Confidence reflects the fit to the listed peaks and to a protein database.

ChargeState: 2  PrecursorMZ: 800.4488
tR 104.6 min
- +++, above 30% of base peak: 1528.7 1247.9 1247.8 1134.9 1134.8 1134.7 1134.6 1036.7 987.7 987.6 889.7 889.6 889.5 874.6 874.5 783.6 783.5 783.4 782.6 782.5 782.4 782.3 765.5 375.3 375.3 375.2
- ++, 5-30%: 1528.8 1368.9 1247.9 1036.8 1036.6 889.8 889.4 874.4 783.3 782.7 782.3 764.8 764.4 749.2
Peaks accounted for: 874.5 y8, 987.6 y9, 1134.7 y10, 1247.9 y11, 1528.7 y14, 1368.9 b13
Peptide matches:
  APAIIFIDEIDAVGR | tentative, 50%
Neutral mass: 1598.883 Da

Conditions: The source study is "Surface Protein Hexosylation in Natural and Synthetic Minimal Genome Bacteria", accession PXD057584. The study covers Mycoplasmoides genitalium G37 and Mycoplasma mycoides subsp. capri str. GM12. Sample details: strain: JCVI-Syn3A; material: membrane-enriched cell fraction; genotype: synthetic minimal genome; medium: SP4 medium with 3 mg/mL maltose; time: stationary phase; extract: trypsin/Lys-C digest, C18 cleanup. Proteolytic enzyme: trypsin. Acquisition was done on LTQ Orbitrap Velos Pro. Fragment m/z values are accurate only to about 0.5.